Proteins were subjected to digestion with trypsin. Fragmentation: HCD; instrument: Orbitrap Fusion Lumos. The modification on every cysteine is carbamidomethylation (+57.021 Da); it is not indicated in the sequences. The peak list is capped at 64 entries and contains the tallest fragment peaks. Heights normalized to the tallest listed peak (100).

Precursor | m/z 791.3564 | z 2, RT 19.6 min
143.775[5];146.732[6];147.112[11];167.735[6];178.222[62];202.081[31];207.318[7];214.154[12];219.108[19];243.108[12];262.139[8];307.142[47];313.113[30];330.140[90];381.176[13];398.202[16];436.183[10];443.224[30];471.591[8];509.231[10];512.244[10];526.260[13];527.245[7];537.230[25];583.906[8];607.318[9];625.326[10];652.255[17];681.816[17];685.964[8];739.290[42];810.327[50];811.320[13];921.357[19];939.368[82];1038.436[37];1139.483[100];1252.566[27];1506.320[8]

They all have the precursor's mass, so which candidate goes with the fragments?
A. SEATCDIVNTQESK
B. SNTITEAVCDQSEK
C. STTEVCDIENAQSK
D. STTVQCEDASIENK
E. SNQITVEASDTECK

E
Counting the matched b and y ions gives 1 for A, 2 for B, 1 for C, 2 for D and 14 for E.

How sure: 99%
Ion assignments:
- 1139.483: y10
- 330.140: b3
- 939.368: y8
- 810.327: y7
- 307.142: y2
- 739.290: y6
- 1038.436: y9
- 202.081: b2
- 313.113: b3-NH3
- 443.224: b4
- 1252.566: y11
- 537.230: y4
- 921.357: y8-H2O
- 652.255: y5
- 681.816: y12-H2O 2+
- 526.260: b5-H2O
- 243.108: int(NQ)
- 147.112: y1
- 436.183: y3
- 625.326: b6-H2O
- 527.245: b5-NH3